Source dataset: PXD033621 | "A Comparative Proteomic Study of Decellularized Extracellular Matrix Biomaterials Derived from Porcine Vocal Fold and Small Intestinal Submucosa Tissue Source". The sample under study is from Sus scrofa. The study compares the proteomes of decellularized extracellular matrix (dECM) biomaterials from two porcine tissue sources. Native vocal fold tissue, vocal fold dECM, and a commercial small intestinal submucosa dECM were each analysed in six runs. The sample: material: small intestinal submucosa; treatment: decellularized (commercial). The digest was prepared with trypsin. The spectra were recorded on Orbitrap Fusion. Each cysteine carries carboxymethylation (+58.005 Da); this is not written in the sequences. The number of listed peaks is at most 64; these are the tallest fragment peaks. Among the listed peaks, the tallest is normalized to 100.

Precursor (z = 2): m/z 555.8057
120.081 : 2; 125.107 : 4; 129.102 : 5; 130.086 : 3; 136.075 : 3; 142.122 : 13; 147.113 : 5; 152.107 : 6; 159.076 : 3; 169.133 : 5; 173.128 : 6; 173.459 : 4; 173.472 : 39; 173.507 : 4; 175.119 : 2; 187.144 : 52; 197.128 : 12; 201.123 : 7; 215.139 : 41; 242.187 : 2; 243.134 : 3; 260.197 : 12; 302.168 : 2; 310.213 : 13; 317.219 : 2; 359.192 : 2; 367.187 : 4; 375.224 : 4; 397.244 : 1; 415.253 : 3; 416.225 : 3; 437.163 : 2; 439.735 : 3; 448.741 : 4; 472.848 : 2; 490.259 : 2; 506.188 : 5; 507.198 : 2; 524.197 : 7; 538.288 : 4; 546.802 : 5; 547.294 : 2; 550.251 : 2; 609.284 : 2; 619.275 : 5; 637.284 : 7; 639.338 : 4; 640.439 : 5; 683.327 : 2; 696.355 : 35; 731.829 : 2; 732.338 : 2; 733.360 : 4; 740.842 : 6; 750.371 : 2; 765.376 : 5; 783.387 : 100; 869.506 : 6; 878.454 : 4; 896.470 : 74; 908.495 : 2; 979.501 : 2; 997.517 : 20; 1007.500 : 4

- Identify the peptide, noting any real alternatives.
  1. LTISGTYDLK - near certain

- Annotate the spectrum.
  147.113 -> y1; 260.197 -> y2; 375.224 -> y3; 538.288 -> y4; 639.338 -> y5; 696.355 -> y6; 783.387 -> y7; 896.470 -> y8; 448.741 -> y8²⁺; 997.517 -> y9; 215.139 -> b2; 415.253 -> b4; 129.102 -> y1-H2O; 130.086 -> y1-NH3; 242.187 -> y2-H2O; 765.376 -> y7-H2O; 878.454 -> y8-H2O; 439.735 -> y8-H2O²⁺; 979.501 -> y9-H2O; 490.259 -> y9-H2O²⁺; 197.128 -> b2-H2O; 310.213 -> b3-H2O; 397.244 -> b4-H2O; 187.144 -> a2; 546.802 -> precursor-H2O²⁺; 547.294 -> precursor-NH3²⁺; 159.076 -> int GT; 173.128 -> int IS-CO; 201.123 -> int IS; 302.168 -> int TIS; 359.192 -> int TISG; 437.163 -> int GTYD; 136.075 -> immonium Y

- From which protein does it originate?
  Alpha-1-antitrypsin (SERPINA1, P50447), residues 318 to 327 (shared; other genes: 1).

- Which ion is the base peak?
  Peak m/z 783.387 -> y7: the last 7 residues (SGTYDLK), charge 1+.

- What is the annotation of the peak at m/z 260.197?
  The peak at m/z 260.197 belongs to y2, i.e. the last 2 residues (LK), charge 1+.